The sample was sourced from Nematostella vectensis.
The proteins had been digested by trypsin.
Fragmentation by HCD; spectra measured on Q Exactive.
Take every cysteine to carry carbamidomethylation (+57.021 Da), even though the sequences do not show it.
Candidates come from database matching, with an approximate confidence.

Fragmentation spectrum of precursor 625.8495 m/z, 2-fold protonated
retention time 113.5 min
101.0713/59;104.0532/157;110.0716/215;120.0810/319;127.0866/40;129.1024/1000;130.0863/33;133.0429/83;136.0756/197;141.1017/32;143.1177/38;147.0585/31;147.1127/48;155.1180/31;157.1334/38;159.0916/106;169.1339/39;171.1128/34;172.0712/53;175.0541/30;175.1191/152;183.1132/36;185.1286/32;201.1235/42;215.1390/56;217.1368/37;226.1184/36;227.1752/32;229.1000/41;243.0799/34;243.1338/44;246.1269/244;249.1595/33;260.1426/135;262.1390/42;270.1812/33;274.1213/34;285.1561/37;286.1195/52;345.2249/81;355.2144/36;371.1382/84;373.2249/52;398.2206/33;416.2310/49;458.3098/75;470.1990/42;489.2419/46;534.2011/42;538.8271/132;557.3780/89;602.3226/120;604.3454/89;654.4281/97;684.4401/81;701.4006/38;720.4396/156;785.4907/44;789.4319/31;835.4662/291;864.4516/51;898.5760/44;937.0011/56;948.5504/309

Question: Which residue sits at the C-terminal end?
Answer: The residue is arginine (R).

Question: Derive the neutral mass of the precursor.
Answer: Neutral mass: 1249.684 Da; formula: (m/z − 1.00728) × 2.

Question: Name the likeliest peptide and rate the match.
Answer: [Carbamyl]-MKLDYVLGLR
Conf.: probable, 90%
Competing matches: none

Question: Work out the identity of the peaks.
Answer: y8 948.5504, y7 835.4662, immonium Y 136.0756, immonium M 104.0532, y6 720.4396, y1 175.1191, y9^2 538.8271, y5 557.3780, y3 345.2249, y4 458.3098, b2-NH3 286.1195, b3 416.2310, b3-H2O 398.2206, internal-VLG 270.1812, a1 147.0585, b1 175.0541

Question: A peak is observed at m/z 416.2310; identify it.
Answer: The ion observed at m/z 416.2310 is b3. It represents the first 3 residues (MKL), charge 1+.

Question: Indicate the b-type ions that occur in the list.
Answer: b1 and b3.